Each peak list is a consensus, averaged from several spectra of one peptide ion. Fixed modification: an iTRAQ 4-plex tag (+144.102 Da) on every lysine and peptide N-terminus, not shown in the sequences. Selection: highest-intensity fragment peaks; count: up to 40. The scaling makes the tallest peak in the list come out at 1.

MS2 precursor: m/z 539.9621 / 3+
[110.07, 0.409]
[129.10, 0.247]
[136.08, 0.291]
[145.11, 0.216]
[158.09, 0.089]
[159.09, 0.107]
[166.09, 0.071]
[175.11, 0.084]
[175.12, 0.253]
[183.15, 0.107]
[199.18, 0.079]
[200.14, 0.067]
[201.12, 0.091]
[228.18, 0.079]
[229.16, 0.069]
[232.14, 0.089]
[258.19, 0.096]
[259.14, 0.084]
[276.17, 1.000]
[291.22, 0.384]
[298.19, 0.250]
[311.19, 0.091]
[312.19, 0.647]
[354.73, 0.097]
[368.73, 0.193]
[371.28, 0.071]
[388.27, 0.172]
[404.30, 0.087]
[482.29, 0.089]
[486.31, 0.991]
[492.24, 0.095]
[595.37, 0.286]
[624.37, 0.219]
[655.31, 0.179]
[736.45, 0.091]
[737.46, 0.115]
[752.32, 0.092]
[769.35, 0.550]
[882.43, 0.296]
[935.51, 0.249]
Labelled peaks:
y1 +R	175.12
y2 +T	276.17
y4 +TD	492.24
y5 +Y	655.31
y6 +N	769.35
y7 +I	882.43
b1 +I	258.19
b2 +I	371.28
b3 +D	486.31
b4 2+ +H	312.19
b5 +L	736.45
b5 2+	368.73
b7 2+ +IN	482.29
y1-NH3	158.09
y2-NH3	259.14
y6-NH3	752.32
imm H	110.07
imm Y	136.08
cleaved tag	145.11
Interpretation: IIDHLINYTDTR (firm, 99%)
Modifications: only the fixed ones
Formula: C69[13C]3H116N19[15N]O22
Monoisotopic mass: 1616.8644 Da
Share of listed intensity explained: 65%
Backbone bonds with an ion: 10 of 11

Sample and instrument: The sample analysed here came from Plasmodium falciparum. Fragmentation: HCD.